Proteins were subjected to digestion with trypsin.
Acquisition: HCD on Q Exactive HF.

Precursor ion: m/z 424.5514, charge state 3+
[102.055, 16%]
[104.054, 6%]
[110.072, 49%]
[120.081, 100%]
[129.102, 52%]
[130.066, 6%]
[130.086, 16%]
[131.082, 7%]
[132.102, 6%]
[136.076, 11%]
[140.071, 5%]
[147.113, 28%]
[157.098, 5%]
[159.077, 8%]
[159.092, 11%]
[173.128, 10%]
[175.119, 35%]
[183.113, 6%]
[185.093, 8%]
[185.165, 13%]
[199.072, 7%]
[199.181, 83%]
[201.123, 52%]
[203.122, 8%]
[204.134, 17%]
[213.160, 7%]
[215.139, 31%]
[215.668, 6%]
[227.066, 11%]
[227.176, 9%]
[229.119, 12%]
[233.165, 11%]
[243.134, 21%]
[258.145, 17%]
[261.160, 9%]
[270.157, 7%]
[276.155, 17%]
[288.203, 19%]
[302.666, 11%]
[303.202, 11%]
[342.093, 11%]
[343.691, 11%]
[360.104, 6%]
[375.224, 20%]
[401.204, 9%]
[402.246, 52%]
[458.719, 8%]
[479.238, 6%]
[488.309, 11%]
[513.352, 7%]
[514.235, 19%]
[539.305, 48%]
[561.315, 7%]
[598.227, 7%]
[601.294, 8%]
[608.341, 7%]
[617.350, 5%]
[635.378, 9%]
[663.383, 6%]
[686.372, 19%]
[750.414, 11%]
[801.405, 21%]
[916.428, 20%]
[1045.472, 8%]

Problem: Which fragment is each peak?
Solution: [(175.119, "y1"), (288.203, "y2"), (402.246, "y3"), (539.305, "y4"), (270.157, "y4^2"), (686.372, "y5"), (343.691, "y5^2"), (801.405, "y6"), (401.204, "y6^2"), (916.428, "y7"), (458.719, "y7^2"), (1045.472, "y8"), (227.176, "b2"), (514.235, "y8-H2O^2"), (199.181, "a2"), (215.139, "int IE-CO"), (243.134, "int IE"), (342.093, "int EDD-H2O"), (360.104, "int EDD"), (102.055, "imm(E)"), (110.072, "imm(H)"), (120.081, "imm(F)")]

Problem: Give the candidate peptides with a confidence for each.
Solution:
1) LIEDDFHNLR (near certain)

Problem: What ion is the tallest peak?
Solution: The m/z 120.081 peak is imm(F), meaning the immonium ion of phenylalanine.